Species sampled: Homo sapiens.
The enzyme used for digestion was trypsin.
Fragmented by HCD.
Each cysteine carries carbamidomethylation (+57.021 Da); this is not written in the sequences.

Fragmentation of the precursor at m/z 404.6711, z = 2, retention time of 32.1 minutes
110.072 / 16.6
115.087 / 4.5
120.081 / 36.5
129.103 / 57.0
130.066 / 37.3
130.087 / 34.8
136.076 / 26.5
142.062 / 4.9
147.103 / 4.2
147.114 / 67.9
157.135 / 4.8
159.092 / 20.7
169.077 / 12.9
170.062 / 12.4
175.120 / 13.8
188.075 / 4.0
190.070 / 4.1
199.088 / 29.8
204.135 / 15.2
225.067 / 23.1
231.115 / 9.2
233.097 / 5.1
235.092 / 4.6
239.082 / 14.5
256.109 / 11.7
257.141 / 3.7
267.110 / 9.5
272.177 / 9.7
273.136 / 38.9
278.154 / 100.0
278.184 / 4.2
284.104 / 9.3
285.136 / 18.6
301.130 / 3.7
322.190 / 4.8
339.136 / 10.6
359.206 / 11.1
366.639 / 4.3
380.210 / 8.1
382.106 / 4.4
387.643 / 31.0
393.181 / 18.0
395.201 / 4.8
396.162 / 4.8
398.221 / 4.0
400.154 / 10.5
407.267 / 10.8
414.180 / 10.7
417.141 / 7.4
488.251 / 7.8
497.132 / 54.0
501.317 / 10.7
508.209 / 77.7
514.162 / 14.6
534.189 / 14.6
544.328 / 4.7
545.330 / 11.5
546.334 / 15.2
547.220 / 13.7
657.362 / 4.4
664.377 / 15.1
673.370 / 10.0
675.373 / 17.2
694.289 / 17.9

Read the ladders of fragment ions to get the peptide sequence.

The precursor ion at m/z 404.6711 carries charge 2+, so its neutral mass is 807.328 Da.

Series: y; read from: C-terminus; start: water plus a proton (19.018):
y1 147.114: +128.096 = K
y2 278.154: +131.040 = M
y3 393.181: +115.027 = D
y4 508.209: +115.028 = D
y5 694.289: +186.080 = W
From the end of the y ladder to the whole peptide (MH+): 114.05 = N

Match: NWDDMK, calculated mass 807.322 Da.

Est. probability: 99%
Interpreted peaks:
129.103,y1-H2O
130.087,y1-NH3
147.114,y1
159.092,imm. W
273.136,a2
278.154,y2
284.104,b2-NH3
301.130,b2
339.136,y5-NH3++
393.181,y3
417.141,int. WDD
508.209,y4
514.162,b4-NH3
694.289,y5